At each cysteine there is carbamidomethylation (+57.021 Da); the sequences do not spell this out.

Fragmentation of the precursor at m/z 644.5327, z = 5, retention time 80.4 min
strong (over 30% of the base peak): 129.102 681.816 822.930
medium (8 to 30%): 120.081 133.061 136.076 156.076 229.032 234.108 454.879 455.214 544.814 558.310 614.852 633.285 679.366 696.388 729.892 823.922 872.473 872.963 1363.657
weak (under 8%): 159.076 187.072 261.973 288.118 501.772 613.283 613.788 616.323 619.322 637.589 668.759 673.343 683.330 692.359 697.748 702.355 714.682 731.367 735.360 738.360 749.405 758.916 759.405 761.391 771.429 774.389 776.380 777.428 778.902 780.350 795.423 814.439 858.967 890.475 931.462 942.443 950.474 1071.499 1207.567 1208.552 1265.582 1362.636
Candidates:
- KSRIFPGDTILETGEVIPPMKEFPDQHH [good]
Modifications: none; Chemical formula: C145H224N38O43S; Calculated monoisotopic mass: 3217.6230 Da; Error: +1.3 ppm; Cleavages seen: 12 of 27; Protein match: NADH dehydrogenase [ubiquinone] 1 beta subcomplex subunit 6 (NDUFB6, O95139); Protein's organism: Homo sapiens
Peaks accounted for: 120.08 [F immonium], 156.08 [y1], 159.08 [internal-TG], 187.07 [internal-GE], 288.12 [internal-ETG], 454.88 [y11 3+], 455.21 [y11 3+ iso1], 501.77 [b9 2+], 558.31 [b10 2+], 614.85 [b11 2+], 633.29 [y5], 679.37 [b12 2+], 681.82 [y11 2+], 729.89 [b13 2+], 738.36 [y12 2+], 749.41 [b14-H2O 2+], 778.90 [y13-H2O 2+], 780.35 [y6], 822.93 [b15 2+], 872.47 [b16 2+], 931.46 [y16 2+], 1265.58 [y10], 1362.64 [y11]

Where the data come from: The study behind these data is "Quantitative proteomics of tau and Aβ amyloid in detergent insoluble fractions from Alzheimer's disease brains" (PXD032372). Sample organism: Homo sapiens. The sample: material: frontal cortex; clinical group: Alzheimer's disease. The protease here was Lys-N. The spectra come from Orbitrap Eclipse, and fragmentation was by HCD.